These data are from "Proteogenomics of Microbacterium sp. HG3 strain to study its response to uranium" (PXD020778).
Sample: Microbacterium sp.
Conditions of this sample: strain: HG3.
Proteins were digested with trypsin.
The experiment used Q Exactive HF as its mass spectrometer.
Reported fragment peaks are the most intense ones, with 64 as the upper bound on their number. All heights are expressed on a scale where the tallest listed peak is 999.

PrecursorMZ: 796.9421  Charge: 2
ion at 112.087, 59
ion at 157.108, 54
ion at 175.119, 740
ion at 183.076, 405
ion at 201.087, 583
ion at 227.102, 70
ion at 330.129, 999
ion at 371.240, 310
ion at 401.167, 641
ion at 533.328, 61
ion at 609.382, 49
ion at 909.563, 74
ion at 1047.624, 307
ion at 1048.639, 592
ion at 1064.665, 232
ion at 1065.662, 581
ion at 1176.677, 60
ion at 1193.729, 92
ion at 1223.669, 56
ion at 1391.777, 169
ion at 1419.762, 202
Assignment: (ac)-SAEAQPEVIVRPVR (strong, 90%)
Mods: acetylation on the N-terminus | Calculated monoisotopic mass: 1591.8682 Da | Bond coverage: 6 of 13 | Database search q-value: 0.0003
Fragment ions: 112.087 (imm. R-NH3), 157.108 (y1-H2O), 175.119 (y1), 183.076 (b2-H2O), 201.087 (b2), 227.102 (int. PE), 330.129 (b3), 371.240 (y3), 401.167 (b4), 609.382 (y5-NH3), 1047.624 (y9-NH3), 1064.665 (y9)